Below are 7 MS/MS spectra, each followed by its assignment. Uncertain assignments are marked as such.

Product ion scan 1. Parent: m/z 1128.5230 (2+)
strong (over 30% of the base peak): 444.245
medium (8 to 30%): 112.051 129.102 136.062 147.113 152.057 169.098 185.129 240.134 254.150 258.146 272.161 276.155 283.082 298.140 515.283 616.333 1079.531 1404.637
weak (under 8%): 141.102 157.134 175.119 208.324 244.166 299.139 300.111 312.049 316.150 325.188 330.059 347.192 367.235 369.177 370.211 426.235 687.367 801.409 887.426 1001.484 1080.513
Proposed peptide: ALSLAS(+79.97)TKGGSSDAENATAPAEK
Certainty: toss-up
Competing matches: ALSLAST(+79.97)KGGSSDAENATAPAEK - long shot; ALSLASTKGGSS(+79.97)DAENATAPAEK - long shot; ALSLASTKGGS(+79.97)SDAENATAPAEK - long shot
Source protein: calcium/calmodulin-dependent protein kinase (camk-1, V5IQT6)
Ion assignments, assuming the first: 129.102 = y1-H2O | 141.102 = internal AP-CO | 147.113 = y1 | 157.134 = a2 | 169.098 = internal AP | 185.129 = b2 | 240.134 = internal APA | 244.166 = a3 | 254.150 = b3-H2O | 258.146 = y2-H2O | 272.161 = b3 | 276.155 = y2 | 298.140 = internal PAE | 347.192 = y3 | 367.235 = b4-H2O | 369.177 = internal APAE | 426.235 = y4-H2O | 444.245 = y4 | 515.283 = y5 | 616.333 = y6 | 687.367 = y7 | 801.409 = y8 | 887.426 = y19-H3PO4^2 | 1001.484 = y10 | 1079.531 = p-H3PO4^2 | 1404.637 = y15

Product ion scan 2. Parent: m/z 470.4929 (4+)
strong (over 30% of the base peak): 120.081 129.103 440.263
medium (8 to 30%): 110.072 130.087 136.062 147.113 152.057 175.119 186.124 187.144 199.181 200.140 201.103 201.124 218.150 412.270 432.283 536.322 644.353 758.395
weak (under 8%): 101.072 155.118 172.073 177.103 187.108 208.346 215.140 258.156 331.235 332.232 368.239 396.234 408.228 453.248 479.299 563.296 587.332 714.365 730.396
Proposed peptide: IIKSKDHGS(+79.97)C(+57.02)QITIAK
Certainty: toss-up
Competing matches: IIKS(+79.97)KDHGSC(+57.02)QITIAK - long shot
Source protein: Small ribosomal subunit protein eS21 (crp-7, O93798)
Ion assignments, assuming the first: 101.072 = Q immonium | 110.072 = H immonium | 129.103 = y1-H2O | 130.087 = y1-NH3 | 147.113 = y1 | 199.181 = a2 | 200.140 = y2-H2O | 201.124 = y2-NH3 | 218.150 = y2 | 331.235 = y3 | 408.228 = y7-H2O^2 | 432.283 = y4 | 440.263 = b8^2

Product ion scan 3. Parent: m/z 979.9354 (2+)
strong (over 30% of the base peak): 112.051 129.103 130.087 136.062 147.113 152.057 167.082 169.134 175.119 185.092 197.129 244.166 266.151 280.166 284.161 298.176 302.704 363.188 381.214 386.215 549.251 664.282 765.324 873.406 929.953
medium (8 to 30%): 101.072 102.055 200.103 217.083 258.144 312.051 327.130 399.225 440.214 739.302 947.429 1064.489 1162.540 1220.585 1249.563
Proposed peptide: VPSLTNSSQS(+79.97)ITDGESEK
Certainty: very likely
Competing matches: VPSLTNSS(+79.97)QSITDGESEK - long shot
Molecular formula: C76H128N21O37P | Source protein: PHD-type domain-containing protein (NCU00423, Q7RXT5)
Ion assignments, assuming the first: 101.072 = Q immonium | 102.055 = E immonium | 129.103 = y1-H2O | 130.087 = y1-NH3 | 147.113 = y1 | 169.134 = a2 | 197.129 = b2 | 258.144 = y2-H2O | 266.151 = b3-H2O | 280.166 = internal PSL-H2O | 284.161 = b3 | 298.176 = internal PSL | 363.188 = y3 | 399.225 = internal PSLT | 549.251 = y5 | 664.282 = y6 | 765.324 = y7 | 947.429 = y9-H3PO4 | 1249.563 = y12-H3PO4

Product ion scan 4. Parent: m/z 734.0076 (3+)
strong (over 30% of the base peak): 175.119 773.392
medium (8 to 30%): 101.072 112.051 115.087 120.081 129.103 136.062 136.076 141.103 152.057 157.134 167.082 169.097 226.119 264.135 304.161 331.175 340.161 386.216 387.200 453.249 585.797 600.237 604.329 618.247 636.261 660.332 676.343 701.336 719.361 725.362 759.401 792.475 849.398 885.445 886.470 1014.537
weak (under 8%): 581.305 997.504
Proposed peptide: ASGSYST(+79.97)PQNIQIPSQQASR
Certainty: toss-up
Competing matches: ASGSYS(+79.97)TPQNIQIPSQQASR - long shot; ASGS(+79.97)YSTPQNIQIPSQQASR - long shot; AS(+79.97)GSYSTPQNIQIPSQQASR - long shot
Source protein: Oxysterol binding protein 1 (NCU00579, V5IQK7)
Ion assignments, assuming the first: 101.072 = Q immonium | 136.076 = Y immonium | 175.119 = y1 | 226.119 = internal PQ | 340.161 = internal PQN | 387.200 = y7^2 | 453.249 = internal PQNI | 581.305 = internal PQNIQ | 636.261 = b7-H3PO4 | 676.343 = y6 | 773.392 = y7 | 886.470 = y8 | 997.504 = y9-NH3 | 1014.537 = y9

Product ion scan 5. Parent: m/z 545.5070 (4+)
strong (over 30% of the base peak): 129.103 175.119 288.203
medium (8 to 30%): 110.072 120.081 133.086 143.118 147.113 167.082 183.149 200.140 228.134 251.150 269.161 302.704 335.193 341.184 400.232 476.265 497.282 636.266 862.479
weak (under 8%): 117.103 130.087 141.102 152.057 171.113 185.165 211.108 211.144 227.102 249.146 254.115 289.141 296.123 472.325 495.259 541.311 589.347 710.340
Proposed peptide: YRS(+79.97)PTFSHSGAPLSNPPAGR
Certainty: long shot
Competing matches: YRSPTFSHS(+79.97)GAPLSNPPAGR - long shot; YRSPTFS(+79.97)HSGAPLSNPPAGR - long shot; Y(+79.97)RSPTFSHSGAPLSNPPAGR - long shot
Ion assignments, assuming the first: 110.072 = H immonium | 120.081 = F immonium | 175.119 = y1 | 249.146 = y5^2 | 400.232 = y4 | 497.282 = y5 | 636.266 = b11^2

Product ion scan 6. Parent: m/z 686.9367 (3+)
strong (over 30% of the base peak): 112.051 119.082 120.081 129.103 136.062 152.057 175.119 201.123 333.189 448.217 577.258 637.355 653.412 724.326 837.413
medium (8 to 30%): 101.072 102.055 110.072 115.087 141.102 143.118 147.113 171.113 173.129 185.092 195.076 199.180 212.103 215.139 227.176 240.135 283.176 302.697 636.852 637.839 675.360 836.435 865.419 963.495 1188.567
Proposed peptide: (+42.01)-SSEKS(+79.97)PSTS(+79.97)EIFEDASR
Certainty: long shot
Competing matches: (+42.01)-SSEKS(+79.97)PS(+79.97)TSEIFEDASR - long shot; (+42.01)-SS(+79.97)EKS(+79.97)PSTSEIFEDASR - long shot; (+42.01)-SSEKS(+79.97)PST(+79.97)SEIFEDASR - long shot
Ion assignments, assuming the first: 102.055 = a1 | 120.081 = F immonium | 175.119 = y1 | 333.189 = y3 | 448.217 = y4 | 577.258 = y5 | 724.326 = y6 | 837.413 = y7

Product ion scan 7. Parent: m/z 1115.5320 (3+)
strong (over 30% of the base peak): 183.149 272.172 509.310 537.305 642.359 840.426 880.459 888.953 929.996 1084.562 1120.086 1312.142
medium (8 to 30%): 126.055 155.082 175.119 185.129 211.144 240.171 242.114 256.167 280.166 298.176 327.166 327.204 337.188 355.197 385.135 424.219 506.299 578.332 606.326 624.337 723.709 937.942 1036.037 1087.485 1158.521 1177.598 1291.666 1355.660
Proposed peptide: S(+79.97)ISGPISPGDDAPPDVPNTRPPAASPEPSSVPR
Certainty: toss-up
Competing matches: SIS(+79.97)GPISPGDDAPPDVPNTRPPAASPEPSSVPR - long shot
Source protein: Protein BZZ1 (NCU01161, Q1K869)
Ion assignments, assuming the first: 155.082 = internal GP | 175.119 = y1 | 183.149 = internal PI-CO | 211.144 = internal PI | 242.114 = internal SGP | 272.172 = y2 | 280.166 = internal PIS-H2O | 298.176 = internal PIS | 327.166 = b4-H3PO4 | 337.188 = internal PPAA | 355.197 = internal ISGP | 385.135 = internal PGDD | 424.219 = b5-H3PO4 | 537.305 = b6-H3PO4 | 624.337 = b7-H3PO4 | 642.359 = y6 | 880.459 = y17^2 | 929.996 = y18^2 | 1036.037 = y20^2 | 1084.562 = y21^2 | 1120.086 = y22^2 | 1177.598 = y23^2 | 1291.666 = y13 | 1312.142 = y26^2 | 1355.660 = y27^2

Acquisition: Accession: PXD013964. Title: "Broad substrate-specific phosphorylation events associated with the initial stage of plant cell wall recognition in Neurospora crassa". The sample was prepared from Neurospora crassa. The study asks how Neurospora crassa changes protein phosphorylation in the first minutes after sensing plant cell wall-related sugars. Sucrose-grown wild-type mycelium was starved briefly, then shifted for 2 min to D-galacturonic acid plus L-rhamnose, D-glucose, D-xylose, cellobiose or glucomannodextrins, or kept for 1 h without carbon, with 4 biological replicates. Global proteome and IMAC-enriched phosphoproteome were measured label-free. Protein digestion was performed with trypsin. Spectrometer: Q Exactive.